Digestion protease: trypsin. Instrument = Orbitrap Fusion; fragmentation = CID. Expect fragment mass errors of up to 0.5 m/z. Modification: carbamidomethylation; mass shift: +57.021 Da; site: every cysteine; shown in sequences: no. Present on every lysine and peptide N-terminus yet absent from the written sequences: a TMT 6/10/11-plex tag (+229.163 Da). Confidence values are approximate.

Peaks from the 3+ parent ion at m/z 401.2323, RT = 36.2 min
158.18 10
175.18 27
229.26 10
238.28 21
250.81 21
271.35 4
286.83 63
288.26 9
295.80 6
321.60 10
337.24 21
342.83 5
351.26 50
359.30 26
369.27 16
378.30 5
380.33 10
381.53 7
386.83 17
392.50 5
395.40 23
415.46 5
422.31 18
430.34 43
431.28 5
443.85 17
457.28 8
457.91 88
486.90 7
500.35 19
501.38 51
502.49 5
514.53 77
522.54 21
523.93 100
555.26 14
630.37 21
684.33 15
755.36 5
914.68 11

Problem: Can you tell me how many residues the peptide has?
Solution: The peptide has 9 residues.

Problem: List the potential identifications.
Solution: ARDEAAALR
Match confidence: 0.99

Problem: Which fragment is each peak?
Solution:
457.91: b7++
514.53: b8++
286.83: b3++
501.38: y5
351.26: b4++
430.34: y4
175.18: y1
359.30: y3
395.40: parent-H2O+++
630.37: y6
422.31: b6++
386.83: b5++
555.26: b3-NH3
914.68: b7
229.26: b2++
158.18: y1-NH3
288.26: y2
457.28: b2
755.36: b5-NH3
431.28: y4 isotope
502.49: y5 isotope
271.35: y2-NH3

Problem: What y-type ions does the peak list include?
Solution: y1, y2, y3, y4, y5 and y6.

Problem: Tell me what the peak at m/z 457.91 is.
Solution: The ion at m/z 457.91 is b7++, corresponding to the first 7 residues (ARDEAAA), charge 2+.

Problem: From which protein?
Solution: DNA polymerase phi (PAPYR_5822, A0ABQ8UJM9), residues 137 to 145.

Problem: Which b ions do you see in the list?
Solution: b2, b3, b4, b5, b6, b7 and b8.